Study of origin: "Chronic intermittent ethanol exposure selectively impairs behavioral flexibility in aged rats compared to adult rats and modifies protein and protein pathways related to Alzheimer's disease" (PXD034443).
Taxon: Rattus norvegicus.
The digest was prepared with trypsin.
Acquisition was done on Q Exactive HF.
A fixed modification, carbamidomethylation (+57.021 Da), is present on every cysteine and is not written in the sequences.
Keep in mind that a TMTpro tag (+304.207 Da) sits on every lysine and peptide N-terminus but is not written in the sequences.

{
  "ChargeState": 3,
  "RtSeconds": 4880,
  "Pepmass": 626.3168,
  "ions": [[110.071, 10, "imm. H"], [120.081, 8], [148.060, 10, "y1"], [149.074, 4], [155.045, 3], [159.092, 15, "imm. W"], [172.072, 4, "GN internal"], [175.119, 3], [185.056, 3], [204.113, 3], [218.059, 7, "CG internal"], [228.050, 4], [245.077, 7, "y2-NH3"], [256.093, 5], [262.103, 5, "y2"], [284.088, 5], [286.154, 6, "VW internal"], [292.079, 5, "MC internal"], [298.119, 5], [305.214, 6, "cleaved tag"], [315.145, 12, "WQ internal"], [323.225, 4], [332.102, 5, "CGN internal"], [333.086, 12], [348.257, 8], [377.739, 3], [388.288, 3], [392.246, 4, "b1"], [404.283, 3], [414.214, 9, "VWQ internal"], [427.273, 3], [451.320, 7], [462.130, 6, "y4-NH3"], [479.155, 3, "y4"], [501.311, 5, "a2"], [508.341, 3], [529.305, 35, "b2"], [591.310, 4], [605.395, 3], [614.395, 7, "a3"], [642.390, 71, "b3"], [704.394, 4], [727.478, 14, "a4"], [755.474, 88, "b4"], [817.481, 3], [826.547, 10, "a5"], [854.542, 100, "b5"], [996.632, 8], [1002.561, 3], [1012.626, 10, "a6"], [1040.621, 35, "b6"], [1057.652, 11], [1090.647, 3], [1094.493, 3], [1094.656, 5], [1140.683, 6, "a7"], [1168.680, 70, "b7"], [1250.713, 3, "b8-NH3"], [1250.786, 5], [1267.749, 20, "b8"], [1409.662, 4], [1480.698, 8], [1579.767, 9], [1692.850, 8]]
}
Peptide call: SHLIVWQVMCGNE - near certain
Elemental formula: C76[13C]7H130N20[15N]2O23S2
Theoretical neutral mass: 1875.9296 Da
Bond coverage: 11 of 12
Source protein: C-Jun-amino-terminal kinase-interacting protein 4 (Spag9, A0A8I5ZJK4)
Organism: Rattus norvegicus
Measured neutral mass: 1875.929 Da
Stretches of unproven order: C10-G11